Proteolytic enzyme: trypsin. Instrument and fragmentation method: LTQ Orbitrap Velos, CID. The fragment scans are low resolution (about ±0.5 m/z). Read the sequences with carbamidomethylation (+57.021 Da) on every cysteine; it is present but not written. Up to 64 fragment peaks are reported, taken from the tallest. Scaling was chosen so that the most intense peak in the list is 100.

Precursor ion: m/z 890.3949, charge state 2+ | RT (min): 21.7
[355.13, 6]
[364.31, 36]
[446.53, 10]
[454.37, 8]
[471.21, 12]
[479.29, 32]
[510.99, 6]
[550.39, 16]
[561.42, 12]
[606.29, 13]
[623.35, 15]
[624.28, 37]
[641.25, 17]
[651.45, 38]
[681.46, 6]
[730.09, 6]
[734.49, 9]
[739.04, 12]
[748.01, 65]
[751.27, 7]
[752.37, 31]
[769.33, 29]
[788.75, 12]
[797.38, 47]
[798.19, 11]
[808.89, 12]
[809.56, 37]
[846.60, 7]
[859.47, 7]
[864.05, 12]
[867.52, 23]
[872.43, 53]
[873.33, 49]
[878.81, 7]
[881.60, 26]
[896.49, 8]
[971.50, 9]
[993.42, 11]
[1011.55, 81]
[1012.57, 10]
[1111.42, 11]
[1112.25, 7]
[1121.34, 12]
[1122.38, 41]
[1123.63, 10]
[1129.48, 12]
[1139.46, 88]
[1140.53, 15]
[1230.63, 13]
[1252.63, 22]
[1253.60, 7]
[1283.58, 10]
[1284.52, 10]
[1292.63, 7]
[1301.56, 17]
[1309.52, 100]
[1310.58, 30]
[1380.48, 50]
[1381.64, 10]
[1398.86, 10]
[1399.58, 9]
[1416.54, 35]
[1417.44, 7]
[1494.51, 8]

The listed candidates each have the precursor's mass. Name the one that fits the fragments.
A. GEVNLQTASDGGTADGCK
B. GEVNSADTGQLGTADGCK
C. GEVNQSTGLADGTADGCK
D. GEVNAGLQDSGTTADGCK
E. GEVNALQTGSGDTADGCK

Candidate D. Matched fragment ions of the b and y series: 14 for A, 12 for B, 13 for C, 23 for D and 14 for E.

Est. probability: 99%
Fragment matches: y13 = 1309.52, y11 = 1139.46, y10 = 1011.55, y15^2+ = 748.01, y14 = 1380.48, y16^2+ = 797.38, y6 = 651.45, b7-NH3 = 624.28, y8 = 809.56, y3 = 364.31, b15 = 1416.54, y4 = 479.29, y7 = 752.37, y13 iso1 = 1310.58, b8 = 769.33, p-H2O^2+ = 881.60, b9-NH3 = 867.52, y12 = 1252.63, b7 = 641.25, b14 = 1301.56, y5 = 550.39, y11 iso1 = 1140.53, b7-H2O = 623.35, b13 = 1230.63, b5 = 471.21, y11-H2O^2+ = 561.42, b12 = 1129.48, y15-H2O^2+ = 739.04, y10-H2O = 993.42, b12-H2O = 1111.42, b14-H2O = 1283.58, b14-H2O iso1 = 1284.52, y10 iso1 = 1012.57, y14 iso1 = 1381.64, y7-H2O = 734.49, b10 = 971.50, b15-NH3 = 1399.58, y9 = 896.49, y15 = 1494.51, b5-NH3 = 454.37, b8-H2O = 751.27, b15 iso1 = 1417.44, b12-H2O iso1 = 1112.25, y12 iso1 = 1253.60, y13-NH3 = 1292.63